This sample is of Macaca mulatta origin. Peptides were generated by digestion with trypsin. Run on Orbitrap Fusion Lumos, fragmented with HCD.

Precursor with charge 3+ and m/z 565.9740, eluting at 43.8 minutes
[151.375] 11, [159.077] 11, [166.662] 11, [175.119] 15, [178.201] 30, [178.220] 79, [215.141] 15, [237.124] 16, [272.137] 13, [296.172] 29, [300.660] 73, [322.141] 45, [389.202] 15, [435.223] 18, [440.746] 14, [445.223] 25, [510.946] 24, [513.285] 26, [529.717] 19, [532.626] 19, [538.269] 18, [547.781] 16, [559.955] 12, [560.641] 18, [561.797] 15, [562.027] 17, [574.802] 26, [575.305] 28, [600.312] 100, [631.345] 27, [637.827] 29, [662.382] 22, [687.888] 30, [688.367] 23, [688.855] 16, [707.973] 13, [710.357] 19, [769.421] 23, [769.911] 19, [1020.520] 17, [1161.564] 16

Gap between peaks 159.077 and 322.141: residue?
The separation is 163.064, consistent with tyrosine (Y) at residue mass 163.063.

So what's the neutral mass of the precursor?
Mass (neutral) 1694.900 Da, computed as (m/z − 1.00728) × 3.

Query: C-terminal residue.
Residue: arginine (R).

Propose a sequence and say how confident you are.
TGYIIKYEKPGSSPR - 0.99

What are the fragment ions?
159.077 = b2 | 175.119 = y1 | 300.660 = y6^2+ | 322.141 = b3 | 435.223 = b4 | 513.285 = y13^3+ | 574.802 = y10^2+ | 575.305 = y10^2+ isotope | 600.312 = y6 | 631.345 = y11^2+ | 687.888 = y12^2+ | 769.421 = y13^2+ | 1020.520 = y9